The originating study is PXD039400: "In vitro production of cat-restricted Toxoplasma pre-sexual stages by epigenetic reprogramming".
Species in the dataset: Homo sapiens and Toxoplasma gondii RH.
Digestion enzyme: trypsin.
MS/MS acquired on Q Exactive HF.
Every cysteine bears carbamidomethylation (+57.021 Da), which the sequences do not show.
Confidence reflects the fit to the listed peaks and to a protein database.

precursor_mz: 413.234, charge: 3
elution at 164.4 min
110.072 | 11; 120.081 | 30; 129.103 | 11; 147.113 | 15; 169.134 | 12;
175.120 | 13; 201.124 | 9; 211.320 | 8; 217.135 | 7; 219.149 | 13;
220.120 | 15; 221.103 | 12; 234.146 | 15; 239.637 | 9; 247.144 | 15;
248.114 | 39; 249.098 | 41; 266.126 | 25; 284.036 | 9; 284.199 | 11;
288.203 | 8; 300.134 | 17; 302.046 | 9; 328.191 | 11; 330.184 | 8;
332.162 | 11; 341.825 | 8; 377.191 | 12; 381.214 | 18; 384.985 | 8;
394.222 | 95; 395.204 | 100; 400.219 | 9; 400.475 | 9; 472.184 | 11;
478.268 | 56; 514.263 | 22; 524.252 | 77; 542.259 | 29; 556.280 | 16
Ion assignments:
mz,ion
147.113,y1 +K
234.146,y2 +S
381.214,y3 +F
478.268,y4 +P
239.637,y4++
247.144,b2 +VF
129.103,y1-H2O
219.149,a2
120.081,imm F
Top candidate: VFVTAELPFSK (0.99)
Modified residues: none | Elemental formula: C60H92N12O16 | Calculated monoisotopic mass: 1236.6754 Da | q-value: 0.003 | From protein: Large ribosomal subunit protein eL22 (BN1205_091810, B9PNF3) | Protein positions: 78-88 | Protein's organism: Toxoplasma gondii | Order not fixed by the main ion series: V1-F2, V3-L7